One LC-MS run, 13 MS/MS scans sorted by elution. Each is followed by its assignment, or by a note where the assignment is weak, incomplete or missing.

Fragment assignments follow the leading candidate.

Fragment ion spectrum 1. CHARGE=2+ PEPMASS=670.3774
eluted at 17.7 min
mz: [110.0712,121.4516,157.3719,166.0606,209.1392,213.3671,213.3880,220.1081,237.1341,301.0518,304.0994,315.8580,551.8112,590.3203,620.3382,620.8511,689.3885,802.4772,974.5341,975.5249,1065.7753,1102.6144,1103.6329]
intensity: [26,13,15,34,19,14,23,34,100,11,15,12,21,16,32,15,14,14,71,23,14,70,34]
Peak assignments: y6 = 590.3203, y7 +V = 689.3885, y8 +L = 802.4772, y10 +GD = 974.5341, y11 +K = 1102.6144, y11 2+ = 551.8112, y12 2+ +H = 620.3382, b2 +VH = 237.1341, a2 = 209.1392, imm H = 110.0712
Peptide call: VHKGDLVVATSGR isolated at M+1
Match probability: 99%
Bonds covered: 6 of 12
Observed mass: 1338.740 Da (M+1 peak)

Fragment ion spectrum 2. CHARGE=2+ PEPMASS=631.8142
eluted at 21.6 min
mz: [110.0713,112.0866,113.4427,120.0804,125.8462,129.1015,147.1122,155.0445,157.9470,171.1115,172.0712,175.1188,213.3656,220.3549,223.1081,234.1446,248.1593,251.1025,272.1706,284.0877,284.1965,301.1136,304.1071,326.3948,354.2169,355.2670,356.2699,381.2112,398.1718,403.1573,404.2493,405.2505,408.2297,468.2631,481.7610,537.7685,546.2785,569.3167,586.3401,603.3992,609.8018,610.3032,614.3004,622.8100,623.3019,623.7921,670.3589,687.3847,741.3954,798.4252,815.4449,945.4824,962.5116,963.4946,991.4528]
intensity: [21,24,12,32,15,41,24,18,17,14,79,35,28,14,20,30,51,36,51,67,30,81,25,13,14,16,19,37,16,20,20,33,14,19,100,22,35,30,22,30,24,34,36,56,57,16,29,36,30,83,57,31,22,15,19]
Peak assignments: y1 +R = 175.1188, y2 +P = 272.1706, y5 +TGR = 586.3401, y6 +T = 687.3847, y8 +GA = 815.4449, y8 2+ = 408.2297, y9 +F = 962.5116, y9 2+ = 481.7610, y10 2+ +E = 546.2785, b2 +GN = 172.0712, b3 +E = 301.1136, b10 = 991.4528, y4-NH3 = 468.2631, y5-NH3 = 569.3167, y6-NH3 = 670.3589, y7-NH3 = 741.3954, y8-NH3 = 798.4252, y9-NH3 = 945.4824, y10-NH3 2+ = 537.7685, b2-NH3 = 155.0445, b3-NH3 = 284.0877, precursor-H2O 2+ = 622.8100, precursor-NH3 2+ = 623.3019, imm R-NH3 = 112.0866, imm F = 120.0804
Peptide call: GNEFGATTGRPR
Match probability: 99%
Error: -2.0 ppm
Bonds covered: 7 of 11
Observed mass: 1261.614 Da

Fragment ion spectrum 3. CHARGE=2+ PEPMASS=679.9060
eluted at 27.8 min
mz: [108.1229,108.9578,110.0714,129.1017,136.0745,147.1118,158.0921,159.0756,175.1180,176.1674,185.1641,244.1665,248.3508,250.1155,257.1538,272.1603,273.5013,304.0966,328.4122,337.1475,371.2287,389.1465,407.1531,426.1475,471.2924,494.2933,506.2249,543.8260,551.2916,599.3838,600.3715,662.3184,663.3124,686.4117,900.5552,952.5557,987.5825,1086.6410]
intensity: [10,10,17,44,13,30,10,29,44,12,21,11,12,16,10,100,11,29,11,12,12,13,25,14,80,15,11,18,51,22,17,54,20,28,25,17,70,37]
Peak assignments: y1 +K = 147.1118, y4 +PVQ = 471.2924, y5 +K = 599.3838, y6 +S = 686.4117, y8 +TL = 900.5552, y9 +S = 987.5825, y9 2+ = 494.2933, y10 +V = 1086.6410, y10 2+ = 543.8260, y11 2+ +I = 600.3715, b2 +SA = 159.0756, b3 +I = 272.1603, b4 +V = 371.2287, y1-H2O = 129.1017, a3 = 244.1665
Peptide call: SAIVSTLSKPVQK isolated at M+1
Match probability: 99%
Bonds covered: 8 of 12
Observed mass: 1357.797 Da (M+1 peak)

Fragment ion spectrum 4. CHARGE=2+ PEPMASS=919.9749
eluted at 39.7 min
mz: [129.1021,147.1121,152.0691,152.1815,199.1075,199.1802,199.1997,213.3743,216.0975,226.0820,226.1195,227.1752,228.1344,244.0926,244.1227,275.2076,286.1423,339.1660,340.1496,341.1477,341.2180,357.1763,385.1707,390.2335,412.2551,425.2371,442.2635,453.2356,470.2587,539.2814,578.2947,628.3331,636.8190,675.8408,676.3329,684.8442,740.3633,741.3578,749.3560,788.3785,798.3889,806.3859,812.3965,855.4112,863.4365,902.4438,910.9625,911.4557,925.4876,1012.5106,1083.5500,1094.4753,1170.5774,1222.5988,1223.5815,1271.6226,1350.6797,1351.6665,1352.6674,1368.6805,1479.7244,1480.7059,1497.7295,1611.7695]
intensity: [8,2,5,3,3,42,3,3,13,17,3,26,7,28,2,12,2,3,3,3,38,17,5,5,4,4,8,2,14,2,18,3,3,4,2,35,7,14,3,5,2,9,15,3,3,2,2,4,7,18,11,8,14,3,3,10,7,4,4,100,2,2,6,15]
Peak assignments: y1 +K = 147.1121, y2 +K = 275.2076, y3 +D = 390.2335, y5 +GM = 578.2947, y6 +Y = 741.3578, y7 +A = 812.3965, y8 +L = 925.4876, y9 +S = 1012.5106, y10 +A = 1083.5500, y11 +S = 1170.5774, y12 +T = 1271.6226, y13 +P = 1368.6805, y13 2+ = 684.8442, y14 +E = 1497.7295, y15 +N = 1611.7695, y15 2+ = 806.3859, b2 +II = 227.1752, b3 +N = 341.2180, b4 +E = 470.2587, y1-H2O = 129.1021, y13-H2O = 1350.6797, y13-H2O 2+ = 675.8408, y13-NH3 2+ = 676.3329, y14-H2O = 1479.7244, y14-NH3 = 1480.7059, y14-H2O 2+ = 740.3633, b4-NH3 = 453.2356, a2 = 199.1802, a4 = 442.2635, precursor-NH3 2+ = 910.9625, internal PT = 199.1075, internal NE-CO = 216.0975, internal NE-H2O = 226.0820, internal IN = 228.1344, internal NE = 244.0926, internal INE-H2O = 339.1660, internal NEP = 341.1477, internal INE = 357.1763
Peptide call: IINEPTSASLAYGMDKK isolated at M+1
Match probability: 99%
Bonds covered: 14 of 16
Observed mass: 1837.935 Da (M+1 peak)

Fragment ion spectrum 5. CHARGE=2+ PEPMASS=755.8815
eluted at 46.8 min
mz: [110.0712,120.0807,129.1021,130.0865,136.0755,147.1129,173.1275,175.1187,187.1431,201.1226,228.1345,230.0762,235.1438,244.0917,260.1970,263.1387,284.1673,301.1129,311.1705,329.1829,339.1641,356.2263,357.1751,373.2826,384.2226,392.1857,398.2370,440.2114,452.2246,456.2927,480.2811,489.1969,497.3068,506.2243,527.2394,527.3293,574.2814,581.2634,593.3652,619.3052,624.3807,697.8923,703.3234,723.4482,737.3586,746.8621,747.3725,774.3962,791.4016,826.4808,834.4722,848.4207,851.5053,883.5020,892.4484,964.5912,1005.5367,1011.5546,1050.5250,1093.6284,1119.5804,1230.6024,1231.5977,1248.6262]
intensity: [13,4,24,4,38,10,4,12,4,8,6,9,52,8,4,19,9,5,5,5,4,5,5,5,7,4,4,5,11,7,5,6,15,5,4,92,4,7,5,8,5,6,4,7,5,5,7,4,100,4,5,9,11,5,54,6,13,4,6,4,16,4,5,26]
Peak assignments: -
Peptide call: none found
Observed mass: 1509.748 Da

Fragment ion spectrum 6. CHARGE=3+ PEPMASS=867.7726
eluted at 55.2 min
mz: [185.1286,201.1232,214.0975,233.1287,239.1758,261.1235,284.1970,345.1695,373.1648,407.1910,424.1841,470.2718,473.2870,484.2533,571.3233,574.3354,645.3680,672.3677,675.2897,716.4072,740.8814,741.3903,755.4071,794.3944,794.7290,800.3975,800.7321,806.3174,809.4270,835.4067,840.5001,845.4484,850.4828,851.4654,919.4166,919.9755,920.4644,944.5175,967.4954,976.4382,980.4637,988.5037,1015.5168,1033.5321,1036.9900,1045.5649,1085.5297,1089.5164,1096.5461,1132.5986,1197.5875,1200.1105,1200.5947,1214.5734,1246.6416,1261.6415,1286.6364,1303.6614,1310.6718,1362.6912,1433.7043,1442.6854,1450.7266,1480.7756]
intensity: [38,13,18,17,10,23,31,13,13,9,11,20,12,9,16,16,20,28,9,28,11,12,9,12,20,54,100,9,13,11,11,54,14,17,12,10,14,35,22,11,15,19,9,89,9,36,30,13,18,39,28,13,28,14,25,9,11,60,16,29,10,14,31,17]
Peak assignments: y4 = 470.2718, y5 +T = 571.3233, y6 +T = 672.3677, y7 +H = 809.4270, y9 +TG = 967.4954, y9 2+ = 484.2533, y10 +E = 1096.5461, y11 +T = 1197.5875, y12 +L = 1310.6718, y14 +GI = 1480.7756, y17 2+ +NMI = 919.9755, y18 2+ +H = 988.5037, y21 3+ +PYY = 800.3975, b2 +TV = 201.1232, y21 3+ M+1 = 800.7321
Peptide call: TVPYYHNMIGILTETGHTTPTPR isolated at M+2
Match probability: 99%
Bonds covered: 12 of 22
Observed mass: 2600.296 Da (M+2 peak)

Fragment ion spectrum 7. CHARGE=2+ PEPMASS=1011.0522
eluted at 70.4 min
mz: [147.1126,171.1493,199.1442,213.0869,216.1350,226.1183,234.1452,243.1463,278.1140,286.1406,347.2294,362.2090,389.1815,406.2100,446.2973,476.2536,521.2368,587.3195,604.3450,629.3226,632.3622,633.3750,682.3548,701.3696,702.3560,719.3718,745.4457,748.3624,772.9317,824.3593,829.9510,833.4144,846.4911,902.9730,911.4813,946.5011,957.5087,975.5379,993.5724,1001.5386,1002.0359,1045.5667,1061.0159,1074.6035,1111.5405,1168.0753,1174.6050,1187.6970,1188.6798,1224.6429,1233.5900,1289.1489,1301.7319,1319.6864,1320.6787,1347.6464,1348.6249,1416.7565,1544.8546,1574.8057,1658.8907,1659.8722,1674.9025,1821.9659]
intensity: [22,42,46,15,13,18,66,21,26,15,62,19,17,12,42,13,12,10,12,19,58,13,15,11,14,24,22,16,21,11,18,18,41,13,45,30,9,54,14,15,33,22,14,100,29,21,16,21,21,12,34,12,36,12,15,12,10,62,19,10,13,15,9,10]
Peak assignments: y1 +K = 147.1126, y2 +S = 234.1452, y3 +L = 347.2294, y4 +V = 446.2973, y6 +GE = 632.3622, y7 +L = 745.4457, y8 +T = 846.4911, y9 +E = 975.5379, y10 +V = 1074.6035, y11 +I = 1187.6970, y12 +N = 1301.7319, y13 +D = 1416.7565, y14 +K = 1544.8546, y14 2+ = 772.9317, y15 +N = 1658.8907, y15 2+ = 829.9510, y16 +Y = 1821.9659, y16 2+ = 911.4813, b2 +VV = 199.1442, b3 +Y = 362.2090, b4 +N = 476.2536, b5 +K = 604.3450, b6 +D = 719.3718, b7 +N = 833.4144, b8 +I = 946.5011, b9 +V = 1045.5667, b10 +E = 1174.6050, b14 = 1574.8057, y2-H2O = 216.1350, y16-NH3 2+ = 902.9730, b5-NH3 = 587.3195, b11-H2O 2+ = 629.3226, a2 = 171.1493, precursor-H2O 2+ = 1001.5386, precursor-NH3 2+ = 1002.0359, internal NK = 243.1463, internal YN = 278.1140, internal GEV = 286.1406, internal YNK = 406.2100, internal YNKD = 521.2368
Peptide call: VVYNKDNIVETLGEVLSK isolated at M+1
Match probability: 99%
Bonds covered: 15 of 17
Observed mass: 2020.090 Da (M+1 peak)

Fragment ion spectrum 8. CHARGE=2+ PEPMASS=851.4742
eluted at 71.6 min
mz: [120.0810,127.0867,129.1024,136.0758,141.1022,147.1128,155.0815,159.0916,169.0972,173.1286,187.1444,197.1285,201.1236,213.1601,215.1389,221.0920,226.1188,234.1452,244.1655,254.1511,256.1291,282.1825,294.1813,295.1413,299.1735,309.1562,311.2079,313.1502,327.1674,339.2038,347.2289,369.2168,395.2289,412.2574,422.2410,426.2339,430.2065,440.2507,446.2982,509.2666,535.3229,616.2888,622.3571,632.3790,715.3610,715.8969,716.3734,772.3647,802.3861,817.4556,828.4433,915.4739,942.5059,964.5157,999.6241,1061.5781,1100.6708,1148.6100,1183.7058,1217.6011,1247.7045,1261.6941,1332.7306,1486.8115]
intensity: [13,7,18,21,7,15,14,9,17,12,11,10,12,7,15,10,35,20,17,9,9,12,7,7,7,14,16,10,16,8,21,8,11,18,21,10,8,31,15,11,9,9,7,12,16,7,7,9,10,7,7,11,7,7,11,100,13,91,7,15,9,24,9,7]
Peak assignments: y1 +K = 147.1128, y2 +S = 234.1452, y3 +L = 347.2289, y4 +V = 446.2982, y5 +W = 632.3790, y7 +NA = 817.4556, y9 +PF = 1061.5781, y10 +S = 1148.6100, y11 +L = 1261.6941, y12 +A = 1332.7306, y14 +GP = 1486.8115, b2 +IT = 215.1389, b4 +GP = 369.2168, b5 +A = 440.2507, y1-H2O = 129.1024, b2-H2O = 197.1285, b3-H2O = 254.1511, b5-H2O = 422.2410, b6-H2O = 535.3229, b7-H2O = 622.3571, a2 = 187.1444, a3 = 244.1655, a5 = 412.2574, internal GP-CO = 127.0867, internal PA-CO = 141.1022, internal GP = 155.0815, internal PA = 169.0972, internal LS-CO = 173.1286, internal LS = 201.1236, internal VL = 213.1601, internal GPA = 226.1188, internal TGP = 256.1291, internal PAL = 282.1825, internal TGPA = 327.1674, internal GPAL = 339.2038, internal PFNA = 430.2065, internal PFNAW = 616.2888, internal PFNAWV = 715.3610, imm F = 120.0810, imm W = 159.0916
Peptide call: ITGPALSPFNAWVLSK isolated at M+1
Match probability: 99%
Bonds covered: 11 of 15
Observed mass: 1700.934 Da (M+1 peak)

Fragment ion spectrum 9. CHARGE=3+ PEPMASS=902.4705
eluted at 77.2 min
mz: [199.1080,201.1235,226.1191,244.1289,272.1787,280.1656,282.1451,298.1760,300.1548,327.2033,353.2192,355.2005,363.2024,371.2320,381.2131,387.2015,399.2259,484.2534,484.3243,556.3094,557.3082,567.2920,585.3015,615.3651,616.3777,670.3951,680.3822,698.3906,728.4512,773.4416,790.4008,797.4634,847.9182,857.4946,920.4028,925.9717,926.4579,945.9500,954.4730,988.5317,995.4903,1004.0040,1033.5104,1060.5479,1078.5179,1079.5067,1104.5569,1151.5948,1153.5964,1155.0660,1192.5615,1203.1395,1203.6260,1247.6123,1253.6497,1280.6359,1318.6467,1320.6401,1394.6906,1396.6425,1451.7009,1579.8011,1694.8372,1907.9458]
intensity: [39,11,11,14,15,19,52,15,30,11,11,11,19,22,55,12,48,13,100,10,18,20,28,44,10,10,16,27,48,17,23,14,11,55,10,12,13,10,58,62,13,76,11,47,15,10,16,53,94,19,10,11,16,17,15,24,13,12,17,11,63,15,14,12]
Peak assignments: y4 = 484.3243, y5 +M = 615.3651, y6 +L = 728.4512, y7 +E = 857.4946, y8 +M = 988.5317, y9 +Y = 1151.5948, y10 +E = 1280.6359, y11 +N = 1394.6906, y12 +G = 1451.7009, y13 +K = 1579.8011, y13 2+ = 790.4008, y14 +D = 1694.8372, y14 2+ = 847.9182, y16 2+ +GV = 925.9717, y17 +G = 1907.9458, y17 2+ = 954.4730, y18 2+ +V = 1004.0040, y19 2+ +I = 1060.5479, y20 2+ +W = 1153.5964, y21 2+ +V = 1203.1395, y22 2+ +T = 1253.6497, b2 +TP = 199.1080, b3 +T = 300.1548, b4 +V = 399.2259, b5 +W = 585.3015, b6 +I = 698.3906, b7 +V = 797.4634, y17-NH3 2+ = 945.9500, y18-NH3 2+ = 995.4903, b3-H2O = 282.1451, b4-H2O = 381.2131, b5-H2O = 567.2920, b6-H2O = 680.3822, a4 = 371.2320, a5 = 557.3082, a6 = 670.3951, internal TV = 201.1235, internal DK = 244.1289, internal PTV-H2O = 280.1656, internal PTV = 298.1760, internal IVGG = 327.2033, internal TVW = 387.2015, internal PTVW = 484.2534
Peptide call: TPTVWIVGGVDKGNEYMELMPLVR isolated at M+1
Match probability: 99%
Bonds covered: 18 of 23
Observed mass: 2704.390 Da (M+1 peak)

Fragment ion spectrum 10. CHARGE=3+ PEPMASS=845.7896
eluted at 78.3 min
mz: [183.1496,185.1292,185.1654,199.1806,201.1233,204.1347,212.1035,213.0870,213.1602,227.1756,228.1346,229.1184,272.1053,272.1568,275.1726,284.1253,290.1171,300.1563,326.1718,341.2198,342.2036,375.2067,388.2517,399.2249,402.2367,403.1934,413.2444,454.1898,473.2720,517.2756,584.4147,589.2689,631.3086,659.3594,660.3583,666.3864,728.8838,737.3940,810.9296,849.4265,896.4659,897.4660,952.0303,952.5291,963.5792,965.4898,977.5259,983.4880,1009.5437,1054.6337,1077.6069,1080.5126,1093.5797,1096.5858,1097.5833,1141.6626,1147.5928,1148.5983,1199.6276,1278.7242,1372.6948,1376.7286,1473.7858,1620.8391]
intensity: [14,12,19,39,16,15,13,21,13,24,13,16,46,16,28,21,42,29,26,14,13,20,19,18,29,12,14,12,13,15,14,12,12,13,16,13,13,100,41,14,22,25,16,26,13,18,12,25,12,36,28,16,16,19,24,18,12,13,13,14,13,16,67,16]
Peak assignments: y2 +GK = 204.1347, y3 +A = 275.1726, y4 +I = 388.2517, y11 = 1077.6069, y13 2+ +NQ = 660.3583, y14 +G = 1376.7286, y15 +P = 1473.7858, y15 2+ = 737.3940, y16 +F = 1620.8391, y16 2+ = 810.9296, y19 2+ +LAV = 952.5291, b3 +MSA = 290.1171, b6 +LLD = 631.3086, y15-NH3 2+ = 728.8838, b3-H2O = 272.1053, internal GGP = 212.1035, internal DLA = 300.1563, internal VIAG = 341.2198, internal LLD = 342.2036, internal DLAV = 399.2249
Peptide call: MSALLDLAVFPGNQGGPLEHVIAGK isolated at M+1
Match probability: 99%
Bonds covered: 10 of 24
Observed mass: 2534.347 Da (M+1 peak)

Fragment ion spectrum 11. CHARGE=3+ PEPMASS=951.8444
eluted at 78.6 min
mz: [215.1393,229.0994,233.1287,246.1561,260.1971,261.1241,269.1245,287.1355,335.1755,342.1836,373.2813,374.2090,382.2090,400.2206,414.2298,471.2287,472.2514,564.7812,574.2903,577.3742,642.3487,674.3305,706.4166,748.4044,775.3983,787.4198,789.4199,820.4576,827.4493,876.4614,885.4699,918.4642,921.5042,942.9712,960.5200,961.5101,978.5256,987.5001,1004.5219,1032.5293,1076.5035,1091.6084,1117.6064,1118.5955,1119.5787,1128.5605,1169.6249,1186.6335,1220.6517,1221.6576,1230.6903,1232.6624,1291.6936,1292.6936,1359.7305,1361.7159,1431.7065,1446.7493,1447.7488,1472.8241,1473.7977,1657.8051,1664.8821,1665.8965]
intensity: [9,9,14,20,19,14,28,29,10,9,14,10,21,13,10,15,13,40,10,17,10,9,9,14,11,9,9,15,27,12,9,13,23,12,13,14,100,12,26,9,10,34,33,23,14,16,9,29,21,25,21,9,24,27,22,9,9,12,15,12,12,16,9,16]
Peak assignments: y2 +LK = 260.1971, y3 +I = 373.2813, y5 +GF = 577.3742, y6 +E = 706.4166, y7 +N = 820.4576, y8 +T = 921.5042, y9 +G = 978.5256, y10 +I = 1091.6084, y11 +E = 1220.6517, y12 +A = 1291.6936, y15 +PYL = 1664.8821, y17 2+ +KE = 961.5101, y21 2+ = 1169.6249, b3 +ANT = 287.1355, b4 +I = 400.2206, b6 +LE = 642.3487, b11 = 1186.6335, b13 +PY = 1446.7493, y9-H2O = 960.5200, b3-H2O = 269.1245, b4-H2O = 382.2090, internal TI = 215.1393, internal PY-CO = 233.1287, internal PY = 261.1241, internal PYL = 374.2090, internal PYLAE = 574.2903, y11 M+1 = 1221.6576, y12 M+1 = 1292.6936, b13 M+1 = 1447.7488, y15 M+1 = 1665.8965
Peptide call: ANTILESLSKEPYLAEIGTNEGFILK isolated at M+3
Match probability: 99%
Bonds covered: 17 of 25
Observed mass: 2852.511 Da (M+3 peak)

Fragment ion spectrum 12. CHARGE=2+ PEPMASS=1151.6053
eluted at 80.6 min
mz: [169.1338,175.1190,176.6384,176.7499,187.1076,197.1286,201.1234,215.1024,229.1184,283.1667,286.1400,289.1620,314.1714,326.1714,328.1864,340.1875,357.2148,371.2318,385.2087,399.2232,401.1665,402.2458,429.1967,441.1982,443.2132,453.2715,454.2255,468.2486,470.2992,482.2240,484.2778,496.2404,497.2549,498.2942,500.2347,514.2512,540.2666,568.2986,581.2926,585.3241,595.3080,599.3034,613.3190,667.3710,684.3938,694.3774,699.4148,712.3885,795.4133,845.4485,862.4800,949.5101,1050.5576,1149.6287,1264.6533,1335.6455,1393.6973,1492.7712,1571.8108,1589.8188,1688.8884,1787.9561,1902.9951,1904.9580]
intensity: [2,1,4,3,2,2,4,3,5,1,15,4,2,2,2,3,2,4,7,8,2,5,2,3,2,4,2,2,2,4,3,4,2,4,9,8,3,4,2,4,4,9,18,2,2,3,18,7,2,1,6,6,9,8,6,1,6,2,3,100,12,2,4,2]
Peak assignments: y1 +R = 175.1190, y3 +GG = 289.1620, y4 +L = 402.2458, y7 +PSI = 699.4148, y8 +Y = 862.4800, y9 +S = 949.5101, y10 +T = 1050.5576, y11 +V = 1149.6287, y12 +D = 1264.6533, y13 +E = 1393.6973, y14 +V = 1492.7712, y15 +P = 1589.8188, y15 2+ = 795.4133, y16 +V = 1688.8884, y17 +V = 1787.9561, y18 +D = 1902.9951, b2 +DL = 229.1184, b3 +G = 286.1400, b4 +I = 399.2232, b5 +D = 514.2512, b6 +V = 613.3190, b7 +V = 712.3885, y8-NH3 = 845.4485, y15-H2O = 1571.8108, b5-H2O = 496.2404, b6-H2O = 595.3080, b7-H2O = 694.3774, a2 = 201.1234, a4 = 371.2318, a6 = 585.3241, a7 = 684.3938, internal VP-CO = 169.1338, internal DV-CO = 187.1076, internal VP = 197.1286, internal DV = 215.1024, internal DVV = 314.1714, internal PVE = 326.1714, internal IDV = 328.1864, internal GIDV = 385.2087, internal PVED = 441.1982, internal VEDV = 443.2132, internal PVEDV = 540.2666
Peptide call: DLGIDVVPVEDVTSYPSILGGR isolated at M+1
Match probability: 99%
Bonds covered: 17 of 21
Observed mass: 2301.196 Da (M+1 peak)

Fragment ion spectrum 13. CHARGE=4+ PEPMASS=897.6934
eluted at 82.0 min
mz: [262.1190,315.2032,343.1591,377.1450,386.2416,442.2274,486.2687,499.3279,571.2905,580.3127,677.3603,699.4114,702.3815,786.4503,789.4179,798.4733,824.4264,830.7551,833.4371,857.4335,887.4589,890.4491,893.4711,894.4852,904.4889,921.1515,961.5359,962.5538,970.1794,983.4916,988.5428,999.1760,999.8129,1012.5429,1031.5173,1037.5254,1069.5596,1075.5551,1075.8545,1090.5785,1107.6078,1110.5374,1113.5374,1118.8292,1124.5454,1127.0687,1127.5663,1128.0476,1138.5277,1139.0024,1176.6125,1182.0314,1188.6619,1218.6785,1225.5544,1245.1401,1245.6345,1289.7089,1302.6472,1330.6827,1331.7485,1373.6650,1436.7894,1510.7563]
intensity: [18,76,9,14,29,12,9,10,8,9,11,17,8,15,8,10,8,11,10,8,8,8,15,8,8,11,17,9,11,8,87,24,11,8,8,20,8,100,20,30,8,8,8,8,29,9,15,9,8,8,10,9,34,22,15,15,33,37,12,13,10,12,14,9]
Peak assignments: y3 +PAK = 315.2032, y4 +A = 386.2416, y5 +I = 499.3279, y7 +AE = 699.4114, y8 +V = 798.4733, y9 +Y = 961.5359, y10 +E = 1090.5785, y11 +K = 1218.6785, y12 +I = 1331.7485, y19 2+ = 1069.5596, y20 2+ +D = 1127.0687, y21 2+ +V = 1176.6125, y22 2+ +H = 1245.1401, internal FND = 377.1450, y20 2+ M+1 = 1127.5663, y22 2+ M+1 = 1245.6345
Peptide call: DVFNDSFTGIHVDDATLYNEIKEYVAEIAPAK isolated at M+3
Match probability: 75%
Next best: DVFNDSFTGIHVDDATLYN[+0.9840]EIKEYVAEIAPAK isolated at M+2 - 10%; DVFN[+0.9840]DSFTGIHVDDATLYNEIKEYVAEIAPAK isolated at M+2 - 5%
Observed mass: 3586.744 Da (M+3 peak)

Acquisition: The origin of the sample is Maribacter sp. MAR_2009_72. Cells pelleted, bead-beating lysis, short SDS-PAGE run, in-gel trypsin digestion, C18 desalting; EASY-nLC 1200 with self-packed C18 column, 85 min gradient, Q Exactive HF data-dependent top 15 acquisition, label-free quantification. Experimental condition: strain: MAR_2009_72 (DSM 29384); material: cells; medium: HaHa_100V with 0.3 g/L casamino acids; treatment: galactose; dose: 2 g/L; time: harvest at OD600 0.25. The peptides result from digestion with trypsin. The peptide ions were fragmented by HCD; the mass spectrometer was Q Exactive HF.